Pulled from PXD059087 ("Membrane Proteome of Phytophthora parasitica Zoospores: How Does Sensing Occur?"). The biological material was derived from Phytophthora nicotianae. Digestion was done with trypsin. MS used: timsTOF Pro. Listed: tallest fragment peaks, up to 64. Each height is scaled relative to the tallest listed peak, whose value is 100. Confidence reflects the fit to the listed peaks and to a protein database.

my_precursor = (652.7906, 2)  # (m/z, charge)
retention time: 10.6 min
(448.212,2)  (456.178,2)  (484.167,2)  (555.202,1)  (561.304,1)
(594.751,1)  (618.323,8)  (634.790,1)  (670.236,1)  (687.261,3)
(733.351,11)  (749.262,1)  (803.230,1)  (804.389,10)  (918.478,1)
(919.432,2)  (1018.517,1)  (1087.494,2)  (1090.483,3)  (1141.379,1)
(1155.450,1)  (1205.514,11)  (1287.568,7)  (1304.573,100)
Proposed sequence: VN[Deamidated]GDNADGIDASR, probability 0.98
PTMs: deamidation on N2 | Precursor error: +2.0 ppm | Intensity explained: 86% | Backbone bonds with an ion: 6 of 12 | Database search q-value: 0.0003
What each peak is:
484.167 b5-NH3
555.202 b6-NH3
561.304 y5
594.751 y12-NH3++
618.323 y6
670.236 b7-NH3
687.261 b7
733.351 y7
804.389 y8
1090.483 y11
1205.514 y12
1304.573 precursor